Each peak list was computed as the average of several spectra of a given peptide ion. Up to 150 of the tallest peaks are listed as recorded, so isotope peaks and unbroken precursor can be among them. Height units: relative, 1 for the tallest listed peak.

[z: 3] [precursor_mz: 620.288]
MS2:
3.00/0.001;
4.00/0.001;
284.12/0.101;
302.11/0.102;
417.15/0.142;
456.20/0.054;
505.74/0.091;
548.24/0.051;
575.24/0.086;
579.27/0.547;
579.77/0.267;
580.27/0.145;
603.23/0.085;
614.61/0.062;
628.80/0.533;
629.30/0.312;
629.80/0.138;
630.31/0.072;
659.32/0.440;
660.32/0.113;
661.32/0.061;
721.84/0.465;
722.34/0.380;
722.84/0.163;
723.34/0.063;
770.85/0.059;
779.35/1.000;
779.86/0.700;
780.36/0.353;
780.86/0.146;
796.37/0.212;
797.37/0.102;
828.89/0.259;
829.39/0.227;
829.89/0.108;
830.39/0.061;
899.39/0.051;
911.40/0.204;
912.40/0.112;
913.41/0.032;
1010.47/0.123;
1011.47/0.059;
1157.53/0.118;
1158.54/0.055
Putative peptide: DSVDWVFVDHPSYHR
Match probability: 0.99
Mods: none
Explained intensity: 99%
Order not fixed by the main ion series: D1-S2, P11-R15
Marked peaks: y5 = 659.32, y6 = 796.37, y7 = 911.40, y7 2+ = 456.20, y8 = 1010.47, y8 2+ = 505.74, y9 = 1157.53, y9 2+ = 579.27, y10 2+ = 628.80, y11 2+ = 721.84, y12 2+ = 779.35, y13 2+ = 828.89, b4 = 417.15, b5 = 603.23, y12-NH3 2+ = 770.85, b3-H2O = 284.12, a5 = 575.24, parent-NH3 3+ = 614.61, int DW = 302.11, int DWVF = 548.24, y9 2+ 13C = 579.77, y9 2+ 13C2 = 580.27, y10 2+ 13C = 629.30, y10 2+ 13C2 = 629.80, y10 2+ 13C3 = 630.31, y5 13C = 660.32, y5 13C2 = 661.32, y11 2+ 13C = 722.34, y11 2+ 13C2 = 722.84, y11 2+ 13C3 = 723.34, y12 2+ 13C = 779.86, y12 2+ 13C2 = 780.36, y12 2+ 13C3 = 780.86, y6 13C = 797.37, y13 2+ 13C = 829.39, y13 2+ 13C2 = 829.89, y13 2+ 13C3 = 830.39, y7 13C = 912.40, y7 13C2 = 913.41, y8 13C = 1011.47, y9 13C = 1158.54

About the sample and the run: Sample organism: Zea mays. Fragmentation method: CID.